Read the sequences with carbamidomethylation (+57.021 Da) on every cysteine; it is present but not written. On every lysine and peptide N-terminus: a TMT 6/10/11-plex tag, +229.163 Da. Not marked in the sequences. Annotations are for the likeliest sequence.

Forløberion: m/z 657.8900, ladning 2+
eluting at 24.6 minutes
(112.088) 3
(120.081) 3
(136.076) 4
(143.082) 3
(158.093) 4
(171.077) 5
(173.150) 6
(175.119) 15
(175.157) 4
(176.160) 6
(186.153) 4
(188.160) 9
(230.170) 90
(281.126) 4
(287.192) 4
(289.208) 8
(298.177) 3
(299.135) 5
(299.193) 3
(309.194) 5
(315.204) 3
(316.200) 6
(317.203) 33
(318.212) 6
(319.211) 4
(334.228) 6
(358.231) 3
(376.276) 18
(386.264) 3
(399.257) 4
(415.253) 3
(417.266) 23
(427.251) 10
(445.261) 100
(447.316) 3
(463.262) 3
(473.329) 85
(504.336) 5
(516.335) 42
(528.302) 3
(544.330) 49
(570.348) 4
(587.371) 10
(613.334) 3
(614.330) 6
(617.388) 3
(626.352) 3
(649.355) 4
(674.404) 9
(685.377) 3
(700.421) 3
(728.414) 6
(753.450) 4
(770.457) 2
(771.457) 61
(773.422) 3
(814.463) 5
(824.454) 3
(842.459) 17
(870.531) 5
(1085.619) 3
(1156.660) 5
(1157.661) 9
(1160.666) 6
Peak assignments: 230.17 (tag ion); 281.13 (internal-PSN-H2O); 289.21 (a1); 299.14 (internal-PSN); 317.20 (b1); 376.28 (y1); 417.27 (a2); 427.25 (b2-H2O); 445.26 (b2); 473.33 (y2); 516.34 (a3); 544.33 (b3); 570.35 (y3-NH3); 587.37 (y3); 674.40 (y4); 700.42 (a5); 728.41 (b5); 753.45 (y5-H2O); 771.46 (y5); 814.46 (a6); 824.45 (b6-H2O); 842.46 (b6); 870.53 (y6)
Match: SQVPSNPK
How sure: 0.90
PTMs: only the fixed ones | Chemical formula: C52[13C]8H101N13[15N]2O17 | Calculated mass: 1313.7709 Da | Precursor error: -4.1 ppm | Bonds covered: 7 of 7 | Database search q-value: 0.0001 | From protein: Uncharacterized protein C4orf54 homolog (E0CYV9) | Organism: Mus musculus | Observed mass: 1313.765 Da

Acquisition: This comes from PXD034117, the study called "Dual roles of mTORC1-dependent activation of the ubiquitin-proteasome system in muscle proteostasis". The sample material stems from Mus musculus. Experimental condition: material: skeletal muscle. Protease for the digest: trypsin. Run on Q Exactive HF.